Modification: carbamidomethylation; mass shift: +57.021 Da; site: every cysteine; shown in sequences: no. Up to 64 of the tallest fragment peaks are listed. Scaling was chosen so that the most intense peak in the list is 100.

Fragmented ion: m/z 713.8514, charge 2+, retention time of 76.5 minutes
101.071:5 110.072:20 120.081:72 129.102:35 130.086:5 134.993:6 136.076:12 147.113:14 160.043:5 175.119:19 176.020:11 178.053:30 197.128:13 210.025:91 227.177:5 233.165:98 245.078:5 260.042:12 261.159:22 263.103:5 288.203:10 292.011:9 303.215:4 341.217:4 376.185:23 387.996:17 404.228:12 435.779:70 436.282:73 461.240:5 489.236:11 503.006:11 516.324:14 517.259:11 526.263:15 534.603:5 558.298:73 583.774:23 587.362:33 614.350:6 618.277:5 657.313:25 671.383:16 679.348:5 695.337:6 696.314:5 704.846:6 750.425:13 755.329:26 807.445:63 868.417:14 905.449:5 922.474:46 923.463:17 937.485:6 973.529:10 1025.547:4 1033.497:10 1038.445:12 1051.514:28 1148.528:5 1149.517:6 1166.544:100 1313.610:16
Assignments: 1166.544 y10 | 233.165 a2 | 120.081 imm(F) | 807.445 y7 | 922.474 y8 | 129.102 y1-H2O | 587.362 y5 | 1051.514 y9 | 657.313 y11^2 | 376.185 b3 | 583.774 y10^2 | 261.159 b2 | 1313.610 y11 | 526.263 y9^2 | 147.113 y1 | 516.324 y4 | 750.425 y6 | 404.228 y7^2 | 136.076 imm(Y) | 517.259 y9-H2O^2 | 1033.497 y9-H2O | 704.846 precursor-H2O^2 | 1149.517 y10-NH3 | 130.086 y1-NH3 | 245.078 internal DE | 1148.528 y10-H2O | 263.103 internal FD | 905.449 y8-NH3 | 303.215 y2
Best hit: LFDEDGYANVRK (0.99)
Formula: C63H95N17O21
Monoisotopic mass: 1425.6888 Da
Precursor error: -0.4 ppm
Matched intensity: 53%
Bonds covered: 10 of 11

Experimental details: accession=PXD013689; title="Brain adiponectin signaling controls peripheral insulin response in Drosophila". The sample originates from Drosophila melanogaster. Recorded for this sample: material: whole larvae lysate; extract: anti-Myc immunoprecipitation. The digestion used trypsin. The instrument used was Q Exactive.